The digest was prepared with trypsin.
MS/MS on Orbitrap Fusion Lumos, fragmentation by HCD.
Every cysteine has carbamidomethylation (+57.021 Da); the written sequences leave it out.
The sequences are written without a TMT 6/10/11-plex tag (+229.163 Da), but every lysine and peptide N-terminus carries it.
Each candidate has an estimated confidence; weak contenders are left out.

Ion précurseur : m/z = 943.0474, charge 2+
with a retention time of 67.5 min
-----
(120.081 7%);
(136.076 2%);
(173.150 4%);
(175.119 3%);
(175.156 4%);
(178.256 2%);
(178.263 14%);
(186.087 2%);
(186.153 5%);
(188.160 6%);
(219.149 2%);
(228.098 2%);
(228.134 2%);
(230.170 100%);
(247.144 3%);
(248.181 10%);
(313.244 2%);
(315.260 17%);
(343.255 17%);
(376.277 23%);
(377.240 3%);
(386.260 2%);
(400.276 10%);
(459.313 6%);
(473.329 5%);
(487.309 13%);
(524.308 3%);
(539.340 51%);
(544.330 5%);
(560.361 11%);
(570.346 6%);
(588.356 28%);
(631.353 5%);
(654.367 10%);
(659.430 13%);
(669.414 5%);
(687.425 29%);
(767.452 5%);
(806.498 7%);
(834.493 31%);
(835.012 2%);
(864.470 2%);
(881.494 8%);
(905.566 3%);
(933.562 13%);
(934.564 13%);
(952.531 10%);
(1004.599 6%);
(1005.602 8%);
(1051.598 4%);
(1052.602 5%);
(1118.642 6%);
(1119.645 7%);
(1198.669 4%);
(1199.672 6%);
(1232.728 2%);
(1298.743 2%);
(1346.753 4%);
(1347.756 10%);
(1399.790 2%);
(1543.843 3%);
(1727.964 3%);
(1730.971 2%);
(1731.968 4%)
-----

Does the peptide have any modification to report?
The answer is no.

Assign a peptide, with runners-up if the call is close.
LGSTVFVANLDYK, probability 99%

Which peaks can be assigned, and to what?
whole tag 230.170
y2 539.340
b6 834.493
b5 687.425
b4 588.356
y1 376.277
a1 315.260
b1 343.255
b7 isotope 934.564
a5 659.430
b3 487.309
b7 933.562
a4 560.361
b2 400.276
y6 952.531
y3 654.367
y5 881.494
b8 isotope 1005.602
imm. F 120.081
a6 806.498
b9 isotope 1119.645
a3 459.313
b8 1004.599
b4-18 570.346
b9 1118.642
y8 isotope 1199.672
y4 767.452
y7 isotope 1052.602
b5-18 669.414
y7 1051.598
b11 1346.753
y8 1198.669
internal VF 247.144
a7 905.566
internal VF-28 219.149
internal AN 186.087
imm. Y 136.076
internal NL 228.134
y5-17 864.470

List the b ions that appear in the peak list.
b1, b2, b3, b4, b5, b6, b7, b8, b9 and b11.